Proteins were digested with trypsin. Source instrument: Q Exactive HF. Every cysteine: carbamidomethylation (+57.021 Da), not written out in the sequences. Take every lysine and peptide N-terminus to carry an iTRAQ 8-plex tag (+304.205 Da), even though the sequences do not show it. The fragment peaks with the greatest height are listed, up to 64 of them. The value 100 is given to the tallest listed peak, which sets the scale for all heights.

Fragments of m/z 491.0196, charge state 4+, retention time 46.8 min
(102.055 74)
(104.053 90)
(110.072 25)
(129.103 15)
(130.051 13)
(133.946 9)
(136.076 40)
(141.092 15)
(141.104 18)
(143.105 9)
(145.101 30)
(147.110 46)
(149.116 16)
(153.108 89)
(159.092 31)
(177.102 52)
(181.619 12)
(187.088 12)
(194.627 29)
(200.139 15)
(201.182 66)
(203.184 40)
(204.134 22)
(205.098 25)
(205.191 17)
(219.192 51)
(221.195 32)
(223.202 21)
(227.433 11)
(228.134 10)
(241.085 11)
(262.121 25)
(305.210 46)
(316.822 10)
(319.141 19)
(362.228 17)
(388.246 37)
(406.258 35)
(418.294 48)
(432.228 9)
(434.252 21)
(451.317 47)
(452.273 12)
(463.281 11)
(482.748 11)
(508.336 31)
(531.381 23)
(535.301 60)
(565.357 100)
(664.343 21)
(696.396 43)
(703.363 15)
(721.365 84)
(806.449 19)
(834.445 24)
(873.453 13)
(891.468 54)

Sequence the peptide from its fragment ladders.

Precursor (4+) at m/z 491.0196: neutral mass 1960.049 Da.

The y-ion series, read from the C-terminus, with a start of 19.018 (water plus a proton):
y1 451.317: +432.299 = K(+304.21)
y2 508.336: +57.019 = G
y3 565.357: +57.021 = G
y4 696.396: +131.039 = M
Final y -> MH+: 1264.66 = unidentified residues

The b-ion series, read from the N-terminus, with a start of 1.007 (one proton):
b1 406.258: +405.251 = T with the terminal +304.21
b2 535.301: +129.043 = E
b3 664.343: +129.042 = E
b4 721.365: +57.022 = G
b5 834.445: +113.080 = L/I
b6 891.468: +57.023 = G

Between the cleavages of b 891.468 and y 696.396, by the precursor mass: 374.20 = unidentified residues

These steps get as far as TEEGLG[gap 374.20]MGGK, leaving the gaps open. Read L as L or I.

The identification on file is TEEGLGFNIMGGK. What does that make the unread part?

374.20 = FNI (calculated 374.195)
Its calculated mass is 1960.055 Da, and the precursor gives 1960.049.

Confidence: confident
Annotated peaks: {"565.357": "y3", "104.053": "imm M", "721.365": "b4", "102.055": "imm E", "535.301": "b2", "891.468": "b6", "451.317": "y1", "305.210": "whole tag", "696.396": "y4", "406.258": "b1", "508.336": "y2", "834.445": "b5", "664.343": "b3", "806.449": "a5", "319.141": "GFN internal", "873.453": "b6-H2O", "228.134": "GLG internal"}